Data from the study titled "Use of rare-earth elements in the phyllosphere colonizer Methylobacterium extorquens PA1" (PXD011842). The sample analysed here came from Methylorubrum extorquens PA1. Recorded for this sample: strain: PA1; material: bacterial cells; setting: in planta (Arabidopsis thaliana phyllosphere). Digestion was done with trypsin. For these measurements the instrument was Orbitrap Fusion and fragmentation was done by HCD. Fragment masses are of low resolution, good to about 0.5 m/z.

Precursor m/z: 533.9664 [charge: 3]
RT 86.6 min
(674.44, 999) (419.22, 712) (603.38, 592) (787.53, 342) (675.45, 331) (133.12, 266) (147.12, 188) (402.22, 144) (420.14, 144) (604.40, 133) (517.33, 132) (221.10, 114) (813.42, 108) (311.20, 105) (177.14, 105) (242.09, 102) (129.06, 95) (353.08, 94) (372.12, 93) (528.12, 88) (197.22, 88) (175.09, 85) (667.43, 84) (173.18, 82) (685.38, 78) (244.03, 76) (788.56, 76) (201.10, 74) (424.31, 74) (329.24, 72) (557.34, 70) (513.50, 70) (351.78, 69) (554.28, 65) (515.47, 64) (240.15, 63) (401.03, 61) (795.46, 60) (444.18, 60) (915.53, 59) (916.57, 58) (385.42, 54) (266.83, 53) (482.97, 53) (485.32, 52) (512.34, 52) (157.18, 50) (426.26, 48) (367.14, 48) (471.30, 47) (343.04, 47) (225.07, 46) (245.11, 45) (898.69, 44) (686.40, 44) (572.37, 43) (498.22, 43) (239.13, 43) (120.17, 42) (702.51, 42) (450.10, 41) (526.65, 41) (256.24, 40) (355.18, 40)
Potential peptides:
  GALSLDQQIAALPFR 99%
Modified residues: none
Formula: C72H118N20O21
Mass error: -0.4 ppm
Matched intensity: 62%
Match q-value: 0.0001
Neutral mass: 1598.877 Da
Order taken from the database: G1-A2, L5-D6, A11-L12, P13-F14
Identified fragments: 120.17 [Imm-F], 129.06 [b(2)], 175.09 [y(1)], 242.09 [b(3)], 311.20 [b(4)-H2O], 329.24 [b(4)], 402.22 [y(3)-NH3], 419.22 [y(3)], 420.14 [y(3) isotope], 424.31 [b(5)-H2O], 528.12 [precursor-H2O^3+], 557.34 [b(6)], 603.38 [y(5)], 604.40 [y(5) isotope], 667.43 [b(7)-H2O], 674.44 [y(6)], 675.45 [y(6) isotope], 685.38 [b(7)], 686.40 [b(7) isotope], 787.53 [y(7)], 788.56 [y(7) isotope], 795.46 [b(8)-H2O], 813.42 [b(8)], 915.53 [y(8)]